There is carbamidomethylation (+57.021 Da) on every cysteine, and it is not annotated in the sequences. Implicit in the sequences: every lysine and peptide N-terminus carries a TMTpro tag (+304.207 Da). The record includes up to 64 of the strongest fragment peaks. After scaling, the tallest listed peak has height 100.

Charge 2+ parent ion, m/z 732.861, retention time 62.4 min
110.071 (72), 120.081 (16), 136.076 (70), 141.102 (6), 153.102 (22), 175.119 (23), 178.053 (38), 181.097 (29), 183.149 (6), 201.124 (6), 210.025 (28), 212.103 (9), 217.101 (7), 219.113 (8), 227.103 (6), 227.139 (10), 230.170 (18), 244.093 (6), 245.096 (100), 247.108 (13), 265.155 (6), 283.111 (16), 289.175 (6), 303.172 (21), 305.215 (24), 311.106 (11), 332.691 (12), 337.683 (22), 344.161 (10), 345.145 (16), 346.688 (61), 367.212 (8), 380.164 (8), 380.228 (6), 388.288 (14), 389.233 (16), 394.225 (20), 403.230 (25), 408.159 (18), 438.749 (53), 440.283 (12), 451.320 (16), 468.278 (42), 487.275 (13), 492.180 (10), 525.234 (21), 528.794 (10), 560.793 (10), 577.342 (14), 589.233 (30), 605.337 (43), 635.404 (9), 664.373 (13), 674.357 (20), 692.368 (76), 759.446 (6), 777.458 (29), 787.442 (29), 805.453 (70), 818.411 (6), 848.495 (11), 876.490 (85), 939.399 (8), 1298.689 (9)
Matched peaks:
345.145	y2 +YY
492.180	y3 +M[Oxidation]
589.233	y4 +P
468.278	b1 +Y
605.337	b2 +H
692.368	b3 +S
805.453	b4 +L
403.230	b4^2
876.490	b5 +A
438.749	b5^2
487.275	b6^2 +P
560.793	b7^2 +M[Oxidation]
525.234	y4-CH4SO
674.357	b3-H2O
787.442	b4-H2O
394.225	b4-H2O^2
440.283	a1
577.342	a2
664.373	a3
777.458	a4
848.495	a5
201.124	int(SL)
217.101	int(PM[Oxidation]-CO)
245.096	int(PM[Oxidation])
283.111	int(M[Oxidation]Y-CO)
311.106	int(M[Oxidation]Y)
408.159	int(PM[Oxidation]Y)
110.071	Imm-H
136.076	Imm-Y
305.215	whole tag
Sequence: YHSLAPM[Oxidation]YY, probability 99%
Mods: oxidation on M7 | Cleavages seen: 7 of 8 | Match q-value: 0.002 | Precursor neutral mass: 1463.707 Da | Peptide ends: one end was not made by the enzyme

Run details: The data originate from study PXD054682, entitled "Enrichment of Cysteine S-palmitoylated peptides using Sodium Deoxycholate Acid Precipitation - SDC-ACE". Species in the dataset: Acyrthosiphon pisum and Mus musculus. Experimental condition: material: tissue membrane protein fraction (pooled TMT mix of six tissues); tmt channels: kidney, heart, brain, liver, brown adipose tissue, white adipose tissue (2 replicates each), tissue mixture; extract: SDC-ACE enriched de-palmitoylated peptides; method: TMTpro labelling, high pH RP fractionation, Orbitrap Exploris 480, HCD; fraction: high pH fraction 04. Cleaved with trypsin. Ions fragmented via HCD.